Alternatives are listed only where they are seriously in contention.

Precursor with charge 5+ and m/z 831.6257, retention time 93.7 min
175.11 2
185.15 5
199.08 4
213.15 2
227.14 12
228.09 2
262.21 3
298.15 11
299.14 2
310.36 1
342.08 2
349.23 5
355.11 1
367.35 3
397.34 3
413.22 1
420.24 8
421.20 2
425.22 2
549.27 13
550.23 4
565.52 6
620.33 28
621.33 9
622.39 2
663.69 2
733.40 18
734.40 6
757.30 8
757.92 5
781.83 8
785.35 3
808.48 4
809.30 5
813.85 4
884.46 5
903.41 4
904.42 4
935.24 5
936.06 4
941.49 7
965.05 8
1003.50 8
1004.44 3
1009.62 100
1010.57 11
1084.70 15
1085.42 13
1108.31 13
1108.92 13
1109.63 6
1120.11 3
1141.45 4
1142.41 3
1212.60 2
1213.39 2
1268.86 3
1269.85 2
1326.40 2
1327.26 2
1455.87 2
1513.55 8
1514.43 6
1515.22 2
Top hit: ATHDLHLWALTLTYHVASAHLAIDSTADPEAVLAEASSR
Conf.: 90%
Alternative assignments: none close
Monoisotopic mass: 4153.0869 Da; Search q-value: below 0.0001; From protein: Probable proton-coupled zinc antiporter SLC30A3 (Slc30a3, P97441); Order not fixed by the main ion series: A1-D4, L5-H20, L21-I23, D24-D28, P29-E30, S38-R39
Peak identities: {"y2 +SR": 262.21, "y3 +S": 349.23, "y4 +A": 420.24, "y5 +E": 549.27, "y6 +A": 620.33, "y7 +L": 733.40, "y7 2+": 367.35, "y9 +AV": 903.41, "y11 2+ +PE": 565.52, "b4": 425.22, "b4 2+": 213.15, "b20 2+": 1120.11, "b23 2+ +LAI": 1268.86, "b28 2+": 1513.55, "b28 3+": 1009.62, "b30 3+ +PE": 1084.70, "b31 3+ +A": 1108.31, "b27-H2O 3+": 965.05, "b28-H2O 3+": 1003.50, "y4 iso1": 421.20, "y5 iso1": 550.23, "y6 iso1": 621.33, "y7 iso1": 734.40}

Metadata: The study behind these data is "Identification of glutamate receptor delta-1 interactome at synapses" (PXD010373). Origin (species): Mus musculus. Synaptic membranes from P15 brains; IP with anti-GluD1 or rabbit IgG cross-linked to protein G magnetic beads; on-bead trypsin/LysC digestion, C18 StageTip; nanoLC C18 50 cm, 100 min gradient; Orbitrap Fusion, HCD, ion trap MS/MS. Sample details: strain: Swiss; material: brain synaptic membrane fraction; time: postnatal day 15; extract: immunoprecipitation, on-bead tryptic digest. enzyme=trypsin. Tandem mass spectra were obtained on Orbitrap Fusion Lumos by means of HCD fragmentation. Fragment m/z values are accurate only to about 0.5.